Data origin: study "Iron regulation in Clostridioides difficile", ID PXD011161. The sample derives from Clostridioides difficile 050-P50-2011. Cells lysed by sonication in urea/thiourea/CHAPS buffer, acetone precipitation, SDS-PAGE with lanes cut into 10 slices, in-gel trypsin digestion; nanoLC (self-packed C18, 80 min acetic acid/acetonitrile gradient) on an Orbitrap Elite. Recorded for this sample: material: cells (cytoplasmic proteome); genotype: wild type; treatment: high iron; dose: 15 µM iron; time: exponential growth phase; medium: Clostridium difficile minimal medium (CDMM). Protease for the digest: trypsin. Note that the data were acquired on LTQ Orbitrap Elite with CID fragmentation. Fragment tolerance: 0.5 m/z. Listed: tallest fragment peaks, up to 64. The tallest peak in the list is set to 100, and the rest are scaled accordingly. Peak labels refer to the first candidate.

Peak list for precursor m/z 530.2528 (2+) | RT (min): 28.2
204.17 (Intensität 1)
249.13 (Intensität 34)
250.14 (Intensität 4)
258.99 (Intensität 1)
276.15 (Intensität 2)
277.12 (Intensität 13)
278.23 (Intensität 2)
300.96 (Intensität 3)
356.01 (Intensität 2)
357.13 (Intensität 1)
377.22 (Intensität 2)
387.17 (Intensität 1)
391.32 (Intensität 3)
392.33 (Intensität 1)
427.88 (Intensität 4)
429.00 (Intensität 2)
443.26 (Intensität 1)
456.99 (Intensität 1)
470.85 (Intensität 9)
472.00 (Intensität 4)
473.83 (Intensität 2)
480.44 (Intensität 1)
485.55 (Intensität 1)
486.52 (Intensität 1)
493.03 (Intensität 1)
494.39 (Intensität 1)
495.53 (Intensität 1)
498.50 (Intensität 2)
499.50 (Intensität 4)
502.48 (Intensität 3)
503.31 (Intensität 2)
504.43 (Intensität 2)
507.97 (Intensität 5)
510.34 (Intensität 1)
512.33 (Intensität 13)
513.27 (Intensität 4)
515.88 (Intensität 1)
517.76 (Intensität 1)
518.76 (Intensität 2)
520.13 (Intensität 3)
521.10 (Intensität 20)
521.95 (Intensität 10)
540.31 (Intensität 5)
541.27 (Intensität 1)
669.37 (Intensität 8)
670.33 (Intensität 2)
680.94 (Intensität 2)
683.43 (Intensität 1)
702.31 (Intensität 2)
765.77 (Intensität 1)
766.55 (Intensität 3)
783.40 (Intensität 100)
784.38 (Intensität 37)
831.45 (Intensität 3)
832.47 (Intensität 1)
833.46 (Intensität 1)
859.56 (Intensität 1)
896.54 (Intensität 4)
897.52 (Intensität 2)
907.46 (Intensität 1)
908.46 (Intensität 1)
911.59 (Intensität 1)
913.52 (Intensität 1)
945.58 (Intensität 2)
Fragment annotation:
y_3 +TEK	377.22
y_4 +Y	540.31
y_5 +E	669.37
y_6 +N	783.40
b_2 +YI	277.12
b_3 +N	391.32
a_2	249.13
p-H2O++	521.10
y_4 M+1	541.27
y_5 M+1	670.33
Candidate peptides: {"YINEYTEK": "99%"}
Modified residues: none
Elemental formula: C48H70N10O17
Calculated mass: 1058.4920 Da
Matched intensity: 53%
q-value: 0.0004
Protein match: Chromosome partition protein Smc (smc, A0AB74R098)
Protein's organism: Clostridioides difficile
Observed mass: 1058.491 Da
Order not fixed by the main ion series: Y1-I2, T6-K8